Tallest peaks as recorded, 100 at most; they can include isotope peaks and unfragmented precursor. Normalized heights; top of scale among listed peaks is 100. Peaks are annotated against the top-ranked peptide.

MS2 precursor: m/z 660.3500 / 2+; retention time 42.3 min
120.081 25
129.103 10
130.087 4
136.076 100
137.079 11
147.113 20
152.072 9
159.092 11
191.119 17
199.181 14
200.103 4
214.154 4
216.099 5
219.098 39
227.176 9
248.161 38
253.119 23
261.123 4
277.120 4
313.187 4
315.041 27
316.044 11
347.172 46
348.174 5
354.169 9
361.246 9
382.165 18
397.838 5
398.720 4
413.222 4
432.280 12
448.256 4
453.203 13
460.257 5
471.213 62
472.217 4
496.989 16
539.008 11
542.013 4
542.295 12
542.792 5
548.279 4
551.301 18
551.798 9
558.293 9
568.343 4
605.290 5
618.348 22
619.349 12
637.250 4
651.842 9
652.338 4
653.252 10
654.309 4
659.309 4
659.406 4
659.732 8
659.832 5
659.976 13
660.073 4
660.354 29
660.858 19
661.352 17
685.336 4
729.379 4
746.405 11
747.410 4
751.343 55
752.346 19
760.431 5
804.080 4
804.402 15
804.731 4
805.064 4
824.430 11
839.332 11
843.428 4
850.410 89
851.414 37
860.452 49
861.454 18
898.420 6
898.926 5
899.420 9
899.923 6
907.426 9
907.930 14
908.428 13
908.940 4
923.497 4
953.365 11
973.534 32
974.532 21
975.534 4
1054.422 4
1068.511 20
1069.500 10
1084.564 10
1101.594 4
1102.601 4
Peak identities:
ion	m/z
y1 +K	147.113
y2 +T	248.161
y3 +I	361.246
y4 +A	432.280
y6 +GE	618.348
y7 +Q	746.405
y8 +N	860.452
y9 +L	973.534
y10 +Q	1101.594
y10^2	551.301
b3 +FAQ	347.172
b4 +L	460.257
y1-H2O	129.103
y1-NH3	130.087
y7-NH3	729.379
y8-NH3	843.428
y10-NH3	1084.564
y10-H2O^2	542.295
b6-NH3	685.336
a2	191.119
precursor-NH3^2	651.842
precursor^2	660.354
int(AQL)	313.187
imm(F)	120.081
b3+i	348.174
y10-H2O^2+i	542.792
y10^2+i	551.798
y6+i	619.349
precursor^2+i	660.858
y7+i	747.410
y8+i	861.454
y9+i	974.532
y9+2i	975.534
y10+i	1102.601
Top candidate: FAQLNQGEAITK
P(correct): 90%
Elemental formula: C58H94N16O19
Calculated monoisotopic mass: 1318.6881 Da
Protein: Adenylyl cyclase-associated protein 2 (CAP2, P40123)
Order not fixed by the main ion series: F1-A2, G7-E8

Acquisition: The material is from Homo sapiens. Peptides were fragmented with HCD.